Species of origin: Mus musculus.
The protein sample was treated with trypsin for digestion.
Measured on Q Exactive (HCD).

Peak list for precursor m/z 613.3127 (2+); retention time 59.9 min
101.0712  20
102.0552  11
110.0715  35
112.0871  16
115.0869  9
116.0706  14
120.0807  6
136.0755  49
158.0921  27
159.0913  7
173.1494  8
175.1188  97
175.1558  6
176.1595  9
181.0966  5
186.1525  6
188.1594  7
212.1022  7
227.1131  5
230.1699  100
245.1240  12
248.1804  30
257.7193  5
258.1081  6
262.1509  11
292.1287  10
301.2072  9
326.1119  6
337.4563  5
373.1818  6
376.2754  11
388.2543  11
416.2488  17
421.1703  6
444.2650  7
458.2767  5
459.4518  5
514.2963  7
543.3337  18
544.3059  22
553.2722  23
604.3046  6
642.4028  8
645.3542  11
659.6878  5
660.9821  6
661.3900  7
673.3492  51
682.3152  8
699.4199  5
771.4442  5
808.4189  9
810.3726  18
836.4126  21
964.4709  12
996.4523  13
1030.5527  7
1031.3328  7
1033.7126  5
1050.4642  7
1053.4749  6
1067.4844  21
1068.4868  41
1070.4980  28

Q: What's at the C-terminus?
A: R = arginine.

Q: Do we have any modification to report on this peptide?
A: Yes, record a TMT 6/10/11-plex tag on the N-terminus.

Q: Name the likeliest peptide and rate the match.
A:
  [+229.1629]-WQEYQSR: firm, 99%

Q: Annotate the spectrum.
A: 175.1188 (y1) | 262.1509 (y2) | 553.2722 (y4) | 682.3152 (y5) | 810.3726 (y6) | 416.2488 (b1) | 544.3059 (b2) | 673.3492 (b3) | 836.4126 (b4) | 964.4709 (b5) | 158.0921 (y1-NH3) | 245.1240 (y2-NH3) | 373.1818 (y3-NH3) | 388.2543 (a1) | 645.3542 (a3) | 808.4189 (a4) | 604.3046 (precursor-H2O(2+)) | 258.1081 (internal-QE) | 292.1287 (internal-YQ) | 421.1703 (internal-QEY) | 101.0712 (imm(Q)) | 102.0552 (imm(E)) | 112.0871 (imm(R-NH3)) | 136.0755 (imm(Y)) | 159.0913 (imm(W)) | 230.1699 (whole tag)

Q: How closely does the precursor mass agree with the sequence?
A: +1.5 ppm, based on a calculated m/z of 613.3118.

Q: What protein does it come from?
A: Microtubule-actin cross-linking factor 1, isoforms 1/2/3/4 (Macf1, Q9QXZ0), residues 316 to 322.